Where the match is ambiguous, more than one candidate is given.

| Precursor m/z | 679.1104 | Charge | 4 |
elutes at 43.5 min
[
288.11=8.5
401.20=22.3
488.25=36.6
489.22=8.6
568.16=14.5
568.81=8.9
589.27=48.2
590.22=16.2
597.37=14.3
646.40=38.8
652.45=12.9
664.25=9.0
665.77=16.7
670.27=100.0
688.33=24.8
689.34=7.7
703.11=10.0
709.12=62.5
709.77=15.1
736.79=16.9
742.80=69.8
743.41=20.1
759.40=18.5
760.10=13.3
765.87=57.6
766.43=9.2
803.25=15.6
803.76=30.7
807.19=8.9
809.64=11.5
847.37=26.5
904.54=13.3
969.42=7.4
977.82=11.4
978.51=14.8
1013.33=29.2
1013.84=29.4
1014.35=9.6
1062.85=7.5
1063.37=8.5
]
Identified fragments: y2 at 288.11, y3 at 401.20, y4 at 488.25, y5 at 589.27, y6 at 688.33, y7 at 759.40, b9++ at 568.16, b14++ at 803.76, b16++ at 904.54, b17++ at 977.82, b18++ at 1013.84, b19++ at 1063.37, y4 isotope at 489.22, y5 isotope at 590.22, y6 isotope at 689.34
Suggested sequence: YLTWASRQEPSQGTTTFAVTSILR
Assignment confidence: 90%
Modifications: none; Calculated monoisotopic mass: 2712.3871 Da; Bonds covered: 9 of 23; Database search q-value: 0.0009; Protein match: Immunoglobulin heavy constant alpha 1 (IGHA1, P01876)

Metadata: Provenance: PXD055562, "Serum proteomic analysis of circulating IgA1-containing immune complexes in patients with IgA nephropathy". The material is from Homo sapiens. The digestion used trypsin. Instrument: LTQ Orbitrap Velos. Fragment m/z values are accurate only to about 0.5.